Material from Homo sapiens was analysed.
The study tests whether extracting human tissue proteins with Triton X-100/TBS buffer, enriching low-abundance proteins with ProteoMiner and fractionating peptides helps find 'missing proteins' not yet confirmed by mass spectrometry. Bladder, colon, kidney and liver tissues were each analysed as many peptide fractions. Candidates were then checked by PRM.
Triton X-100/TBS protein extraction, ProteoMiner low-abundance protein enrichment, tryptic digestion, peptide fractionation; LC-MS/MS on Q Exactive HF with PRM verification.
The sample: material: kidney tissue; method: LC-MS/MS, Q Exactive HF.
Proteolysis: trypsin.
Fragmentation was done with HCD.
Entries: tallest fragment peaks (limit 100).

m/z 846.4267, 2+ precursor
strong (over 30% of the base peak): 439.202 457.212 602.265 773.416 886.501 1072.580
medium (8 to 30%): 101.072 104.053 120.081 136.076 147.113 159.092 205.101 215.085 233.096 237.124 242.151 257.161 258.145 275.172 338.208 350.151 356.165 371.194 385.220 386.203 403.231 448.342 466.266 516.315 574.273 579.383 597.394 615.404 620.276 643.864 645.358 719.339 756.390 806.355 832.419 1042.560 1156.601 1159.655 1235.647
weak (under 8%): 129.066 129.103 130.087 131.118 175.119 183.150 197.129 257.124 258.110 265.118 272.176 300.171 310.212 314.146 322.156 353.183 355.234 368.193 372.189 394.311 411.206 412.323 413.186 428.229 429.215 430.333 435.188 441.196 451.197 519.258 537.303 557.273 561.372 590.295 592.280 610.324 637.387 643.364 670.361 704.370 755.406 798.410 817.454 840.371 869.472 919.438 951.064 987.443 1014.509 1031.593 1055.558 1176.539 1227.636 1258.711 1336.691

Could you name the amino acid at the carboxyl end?
K, that is, lysine.

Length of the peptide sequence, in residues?
13 residues long.

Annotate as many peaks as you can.
147.113 [y1], 275.172 [y2], 403.231 [y3], 516.315 [y4], 645.358 [y5], 773.416 [y6], 886.501 [y7], 1072.580 [y8], 1235.647 [y9], 1336.691 [y10], 356.165 [b3], 457.212 [b4], 620.276 [b5], 806.355 [b6], 919.438 [b7], 1176.539 [b9], 129.103 [y1-H2O], 130.087 [y1-NH3], 257.161 [y2-H2O], 258.145 [y2-NH3], 385.220 [y3-H2O], 386.203 [y3-NH3], 755.406 [y6-H2O], 756.390 [y6-NH3], 869.472 [y7-NH3], 1055.558 [y8-NH3], 439.202 [b4-H2O], 602.265 [b5-H2O], 197.129 [a2], 429.215 [a4], 592.280 [a5], 205.101 [int(MT-CO)], 215.085 [int(MT-H2O)], 233.096 [int(MT)], 237.124 [int(TY-CO)], 242.151 [int(LQ)], 257.124 [int(QQ)], 258.110 [int(QE)], 265.118 [int(TY)], 272.176 [int(WL-CO)], 300.171 [int(WL)], 322.156 [int(YW-CO)], 350.151 [int(YW)], 353.183 [int(LQE-H2O)], 371.194 [int(LQE)], 428.229 [int(WLQ)], 451.197 [int(TYW)], 557.273 [int(WLQE)], 101.072 [Imm-Q], 104.053 [Imm-M], 136.076 [Imm-Y], 159.092 [Imm-W]

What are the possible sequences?
[Gln->pyro-Glu]-QLMTYWLQELQQK (confidence 99%)

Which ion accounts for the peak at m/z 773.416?
m/z 773.416 = y6; the last 6 residues (QELQQK), charge 1+.